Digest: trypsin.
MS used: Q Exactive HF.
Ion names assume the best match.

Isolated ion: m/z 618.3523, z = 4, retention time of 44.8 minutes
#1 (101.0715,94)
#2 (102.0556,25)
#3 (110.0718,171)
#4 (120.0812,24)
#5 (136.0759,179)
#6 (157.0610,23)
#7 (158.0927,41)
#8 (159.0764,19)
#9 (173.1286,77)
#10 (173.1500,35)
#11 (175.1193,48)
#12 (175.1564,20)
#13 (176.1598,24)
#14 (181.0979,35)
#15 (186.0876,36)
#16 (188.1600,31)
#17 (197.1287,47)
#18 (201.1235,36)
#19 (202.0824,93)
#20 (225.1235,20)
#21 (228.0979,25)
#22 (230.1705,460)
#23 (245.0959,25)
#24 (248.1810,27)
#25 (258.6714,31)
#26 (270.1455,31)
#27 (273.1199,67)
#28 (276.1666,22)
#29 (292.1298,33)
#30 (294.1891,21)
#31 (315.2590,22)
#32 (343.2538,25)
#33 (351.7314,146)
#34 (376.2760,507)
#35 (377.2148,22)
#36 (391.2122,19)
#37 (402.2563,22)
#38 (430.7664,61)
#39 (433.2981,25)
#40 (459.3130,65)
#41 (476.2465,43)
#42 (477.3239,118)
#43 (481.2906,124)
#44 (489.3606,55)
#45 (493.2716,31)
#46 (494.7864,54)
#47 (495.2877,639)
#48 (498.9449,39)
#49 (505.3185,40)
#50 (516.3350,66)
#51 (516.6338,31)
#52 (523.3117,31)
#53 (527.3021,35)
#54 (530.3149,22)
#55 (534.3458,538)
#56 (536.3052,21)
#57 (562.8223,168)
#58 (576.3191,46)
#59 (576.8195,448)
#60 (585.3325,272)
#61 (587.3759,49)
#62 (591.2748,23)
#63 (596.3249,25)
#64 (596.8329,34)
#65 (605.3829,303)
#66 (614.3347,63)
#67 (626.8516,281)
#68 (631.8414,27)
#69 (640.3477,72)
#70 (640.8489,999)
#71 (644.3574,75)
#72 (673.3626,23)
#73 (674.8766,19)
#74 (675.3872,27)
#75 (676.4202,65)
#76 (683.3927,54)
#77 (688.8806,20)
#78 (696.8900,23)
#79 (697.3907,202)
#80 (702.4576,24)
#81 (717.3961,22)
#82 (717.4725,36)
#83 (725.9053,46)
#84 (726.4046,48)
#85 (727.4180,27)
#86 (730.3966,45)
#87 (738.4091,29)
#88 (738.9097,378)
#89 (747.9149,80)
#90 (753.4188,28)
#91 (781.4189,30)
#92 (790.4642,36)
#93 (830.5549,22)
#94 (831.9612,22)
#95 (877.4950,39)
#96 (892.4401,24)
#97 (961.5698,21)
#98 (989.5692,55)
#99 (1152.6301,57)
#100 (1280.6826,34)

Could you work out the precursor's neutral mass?
2469.380 Da, which is the difference m/z − 1.00728 multiplied by 4.

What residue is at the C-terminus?
K (lysine).

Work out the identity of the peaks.
101.07 -> Imm-Q, 102.06 -> Imm-E, 136.08 -> Imm-Y, 158.09 -> internal-NA-CO, 159.08 -> internal-TG, 173.13 -> internal-TV-CO, 186.09 -> internal-NA, 201.12 -> internal-TV, 202.08 -> internal-SN, 230.17 -> cleaved tag, 258.67 -> y3-H2O++, 273.12 -> internal-SNA, 292.13 -> internal-YQ, 294.19 -> y4-H2O++, 351.73 -> b2++, 376.28 -> y1, 402.26 -> b3++, 430.77 -> b4++, 459.31 -> y2-H2O, 477.32 -> y2, 495.29 -> b5++, 516.34 -> y3-H2O, 534.35 -> y3, 576.82 -> b6++, 587.38 -> y4-H2O, 605.38 -> y4, 631.84 -> b7-H2O++, 640.85 -> b7++, 676.42 -> y5, 688.88 -> b8-NH3++, 697.39 -> b8++, 702.46 -> b2, 738.91 -> b9-H2O++, 747.91 -> b9++, 790.46 -> y6, 831.96 -> b11-H2O++, 877.50 -> y7, 961.57 -> a5, 989.57 -> b5, 1152.63 -> b6, 1280.68 -> b7

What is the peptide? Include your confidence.
(+229.16)-K(+229.16)DTGEYQLTVSNAAGTK(+229.16), 0.99

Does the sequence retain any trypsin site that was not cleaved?
Yes: after K1 (1 in all).

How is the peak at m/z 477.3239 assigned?
The signal at m/z 477.3239 corresponds to y2, namely the last 2 residues (TK), charge 1+.

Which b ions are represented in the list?
b2, b3, b4, b5, b6, b7, b8 and b9.